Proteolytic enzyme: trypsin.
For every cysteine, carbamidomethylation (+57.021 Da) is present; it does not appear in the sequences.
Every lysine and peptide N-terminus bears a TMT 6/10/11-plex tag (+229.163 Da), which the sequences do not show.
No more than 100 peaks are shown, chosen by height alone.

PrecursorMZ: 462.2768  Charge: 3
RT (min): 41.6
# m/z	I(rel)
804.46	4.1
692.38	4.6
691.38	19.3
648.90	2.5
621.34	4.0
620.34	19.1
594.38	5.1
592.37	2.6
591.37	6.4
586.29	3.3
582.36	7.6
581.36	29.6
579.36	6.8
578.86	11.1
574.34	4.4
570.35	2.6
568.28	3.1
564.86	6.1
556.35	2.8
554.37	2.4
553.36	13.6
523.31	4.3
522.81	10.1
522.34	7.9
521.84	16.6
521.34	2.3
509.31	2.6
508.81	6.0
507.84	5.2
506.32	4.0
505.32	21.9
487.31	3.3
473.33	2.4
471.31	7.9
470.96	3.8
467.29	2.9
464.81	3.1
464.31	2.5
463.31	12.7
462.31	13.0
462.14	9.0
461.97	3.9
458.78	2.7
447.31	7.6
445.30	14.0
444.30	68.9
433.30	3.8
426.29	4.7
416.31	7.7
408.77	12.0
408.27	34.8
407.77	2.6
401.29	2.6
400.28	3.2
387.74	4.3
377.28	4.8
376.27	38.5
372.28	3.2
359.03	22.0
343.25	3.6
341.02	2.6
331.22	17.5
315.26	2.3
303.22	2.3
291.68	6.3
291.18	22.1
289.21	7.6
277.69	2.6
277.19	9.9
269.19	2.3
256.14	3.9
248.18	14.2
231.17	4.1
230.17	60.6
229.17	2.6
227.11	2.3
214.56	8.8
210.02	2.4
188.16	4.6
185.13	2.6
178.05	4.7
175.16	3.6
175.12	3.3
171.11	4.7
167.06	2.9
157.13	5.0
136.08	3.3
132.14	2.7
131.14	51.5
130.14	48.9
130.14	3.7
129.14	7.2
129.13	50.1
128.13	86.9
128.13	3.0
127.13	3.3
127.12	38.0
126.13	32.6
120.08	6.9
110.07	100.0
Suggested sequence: TLHLADEK - 0.99
Elemental formula: C56[13C]8H107N13[15N]2O18
Error: -3.0 ppm
Matched intensity: 69%
Cleavages seen: 7 of 7
Observed mass: 1383.809 Da
Peak identities:
m/z 376.27: y1
m/z 505.32: y2
m/z 620.34: y3
m/z 691.38: y4
m/z 804.46: y5
m/z 331.22: b1
m/z 444.30: b2
m/z 581.36: b3
m/z 291.18: b3++
m/z 487.31: y2-H2O
m/z 426.29: b2-H2O
m/z 303.22: a1
m/z 416.31: a2
m/z 553.36: a3
m/z 157.13: internal-LA-CO
m/z 185.13: internal-LA
m/z 110.07: immonium H
m/z 230.17: tag ion
m/z 126.13: reporter
m/z 127.12: reporter
m/z 127.13: reporter
m/z 128.13: reporter
m/z 128.13: reporter
m/z 129.13: reporter
m/z 129.14: reporter
m/z 130.14: reporter
m/z 130.14: reporter
m/z 131.14: reporter
m/z 132.14: reporter M+1
m/z 231.17: tag ion M+1
m/z 291.68: b3++ M+1
m/z 377.28: y1 M+1
m/z 445.30: b2 M+1
m/z 506.32: y2 M+1
m/z 554.37: a3 M+1
m/z 582.36: b3 M+1
m/z 621.34: y3 M+1
m/z 692.38: y4 M+1